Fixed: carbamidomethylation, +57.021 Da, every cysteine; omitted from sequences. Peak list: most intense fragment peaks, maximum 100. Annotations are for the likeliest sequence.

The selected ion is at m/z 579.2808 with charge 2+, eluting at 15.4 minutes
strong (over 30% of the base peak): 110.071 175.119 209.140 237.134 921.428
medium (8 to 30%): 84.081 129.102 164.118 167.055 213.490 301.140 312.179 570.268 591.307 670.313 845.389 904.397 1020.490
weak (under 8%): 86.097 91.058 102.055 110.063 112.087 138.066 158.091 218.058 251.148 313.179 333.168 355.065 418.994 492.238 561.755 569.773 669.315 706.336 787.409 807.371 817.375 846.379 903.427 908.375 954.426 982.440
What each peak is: {"E immonium": 102.055, "H immonium": 110.071, "R-17 immonium": 112.087, "y1-17": 158.091, "y1": 175.119, "a2": 209.140, "b2": 237.134, "b3-18": 333.168, "y4": 492.238, "p-18^2": 570.268, "y5": 591.307, "y6": 706.336, "y7": 807.371, "y8-18": 903.427, "y8-17": 904.397, "y8": 921.428, "y9": 1020.490}
Assignment: HVNTDVTSER (confident)
Monoisotopic mass: 1156.5473 Da
Precursor error: -0.2 ppm
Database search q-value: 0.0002
Taxon: Dreissena polymorpha
Measured neutral mass: 1156.547 Da
Order taken from the database: T7-E9

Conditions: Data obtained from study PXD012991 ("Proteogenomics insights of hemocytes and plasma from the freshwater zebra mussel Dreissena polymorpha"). The analysed material came from Dreissena polymorpha. The peptides result from digestion with trypsin. These spectra were measured on Q Exactive.